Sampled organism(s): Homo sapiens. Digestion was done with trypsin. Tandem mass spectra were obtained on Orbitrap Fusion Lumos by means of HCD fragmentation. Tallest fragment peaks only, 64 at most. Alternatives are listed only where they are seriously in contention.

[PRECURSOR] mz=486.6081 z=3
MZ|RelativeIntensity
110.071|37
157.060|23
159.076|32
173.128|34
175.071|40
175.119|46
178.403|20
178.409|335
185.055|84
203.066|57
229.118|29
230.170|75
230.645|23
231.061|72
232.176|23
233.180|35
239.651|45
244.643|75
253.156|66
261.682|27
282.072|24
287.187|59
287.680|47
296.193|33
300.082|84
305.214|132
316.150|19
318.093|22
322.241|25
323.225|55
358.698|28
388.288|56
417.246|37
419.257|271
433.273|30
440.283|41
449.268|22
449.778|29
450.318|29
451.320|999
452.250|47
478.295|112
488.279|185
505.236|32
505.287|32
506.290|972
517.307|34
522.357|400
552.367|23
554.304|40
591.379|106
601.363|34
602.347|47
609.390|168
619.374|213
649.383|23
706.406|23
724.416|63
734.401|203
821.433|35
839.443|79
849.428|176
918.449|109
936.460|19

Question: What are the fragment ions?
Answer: internal SA 159.076, internal DS-CO 175.071, internal DS-H2O 185.055, internal DS 203.066, internal LD 229.118, internal DD 231.061, y(2)++ 261.682, y(3)-H2O++ 296.193, internal DDS-H2O 300.082, cleaved tag 305.214, internal SLD 316.150, internal DDS 318.093, b(1) 419.257, y(1) 451.320, a(2) 478.295, b(2)-H2O 488.279, b(2) 506.290, y(2) 522.357, a(3) 591.379, b(3)-H2O 601.363, b(3)-NH3 602.347, y(3) 609.390, b(3) 619.374, y(4)-H2O 706.406, y(4) 724.416, b(4) 734.401, y(5)-H2O 821.433, y(5) 839.443, b(5) 849.428, b(6)-H2O 918.449, b(6) 936.460

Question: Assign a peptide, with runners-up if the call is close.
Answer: [TMTpro]-NSLDDSAK[TMTpro] (0.99)

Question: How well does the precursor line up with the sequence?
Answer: The calculated m/z comes out at 486.6079, for an error of +0.4 ppm.

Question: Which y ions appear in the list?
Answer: y1, y2, y3, y4 and y5.

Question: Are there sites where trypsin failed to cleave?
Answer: Zero missed sites.